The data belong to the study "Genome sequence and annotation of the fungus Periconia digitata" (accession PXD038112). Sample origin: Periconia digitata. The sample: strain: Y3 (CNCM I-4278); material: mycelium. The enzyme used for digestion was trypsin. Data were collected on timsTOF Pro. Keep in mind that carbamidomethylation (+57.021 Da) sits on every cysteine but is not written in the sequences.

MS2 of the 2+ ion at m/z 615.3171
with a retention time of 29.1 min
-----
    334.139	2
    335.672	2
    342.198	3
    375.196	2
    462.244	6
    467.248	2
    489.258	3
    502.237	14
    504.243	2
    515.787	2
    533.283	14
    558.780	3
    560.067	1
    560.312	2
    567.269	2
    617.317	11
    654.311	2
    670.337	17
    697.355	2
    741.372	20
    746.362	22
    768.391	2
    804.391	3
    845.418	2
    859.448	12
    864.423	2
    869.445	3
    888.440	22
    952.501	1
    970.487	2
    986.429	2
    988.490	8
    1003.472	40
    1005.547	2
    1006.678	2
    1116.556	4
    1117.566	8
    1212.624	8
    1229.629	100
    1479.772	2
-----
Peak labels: 1229.629 = p | 1003.472 = y8 | 888.440 = y7 | 741.372 = y6 | 670.337 = y5 | 502.237 = y8++ | 533.283 = y4 | 462.244 = y3 | 1116.556 = y9 | 342.198 = b3 | 489.258 = b4 | 869.445 = b8 | 558.780 = y9++ | 335.672 = y5++ | 560.312 = b5 | 697.355 = b6 | 768.391 = b7 | 986.429 = y8-NH3 | 334.139 = int. DFA
Sequence: LIDFAHATWR - near certain
Modified residues: none
Formula: C58H84N16O14
Share of listed intensity explained: 72%
Cleavages seen: 8 of 9
Protein match: Kinase (PDIGIT_LOCUS1936, A0A9W4XHN9)
Residues: 299-308
Measured neutral mass: 1228.620 Da
Stretches of unproven order: W9-R10
Probable second peptide in the scan: ELELELEEAR, charge 2, m/z 615.81; its peaks: 375.196 = y3 | 617.317 = y5 | 746.362 = y6 | 859.448 = y7 | 988.490 = y8